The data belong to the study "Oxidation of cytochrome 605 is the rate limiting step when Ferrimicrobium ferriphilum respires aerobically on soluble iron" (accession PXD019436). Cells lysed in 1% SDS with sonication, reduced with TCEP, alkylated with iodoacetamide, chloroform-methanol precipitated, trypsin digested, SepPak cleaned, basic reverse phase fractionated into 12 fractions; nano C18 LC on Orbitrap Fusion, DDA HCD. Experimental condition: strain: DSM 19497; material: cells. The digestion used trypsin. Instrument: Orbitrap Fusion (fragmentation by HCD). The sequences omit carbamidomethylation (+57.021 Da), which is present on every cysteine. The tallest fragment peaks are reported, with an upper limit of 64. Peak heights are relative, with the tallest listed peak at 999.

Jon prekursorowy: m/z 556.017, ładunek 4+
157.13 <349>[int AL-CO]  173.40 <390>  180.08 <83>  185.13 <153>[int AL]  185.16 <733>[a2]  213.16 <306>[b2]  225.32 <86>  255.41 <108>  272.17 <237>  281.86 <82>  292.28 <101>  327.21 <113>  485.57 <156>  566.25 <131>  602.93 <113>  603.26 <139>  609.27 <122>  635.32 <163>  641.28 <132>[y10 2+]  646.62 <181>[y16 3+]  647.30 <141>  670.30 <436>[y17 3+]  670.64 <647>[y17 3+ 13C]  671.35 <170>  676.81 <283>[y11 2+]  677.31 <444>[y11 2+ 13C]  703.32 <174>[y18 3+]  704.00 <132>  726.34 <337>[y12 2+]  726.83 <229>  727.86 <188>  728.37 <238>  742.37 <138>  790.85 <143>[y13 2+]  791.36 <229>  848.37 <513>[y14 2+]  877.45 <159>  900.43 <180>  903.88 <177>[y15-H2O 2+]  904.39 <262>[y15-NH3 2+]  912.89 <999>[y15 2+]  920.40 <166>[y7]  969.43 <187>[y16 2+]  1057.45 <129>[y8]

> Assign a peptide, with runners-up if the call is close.
IVALEDEVASHHWDNVACR (confident, 99%)

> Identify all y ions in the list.
y7, y8, y10, y11, y12, y13, y14, y15, y16, y17 and y18.

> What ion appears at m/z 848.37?
It is y14 2+ at m/z 848.37: the last 14 residues (DEVASHHWDNVACR), charge 2+.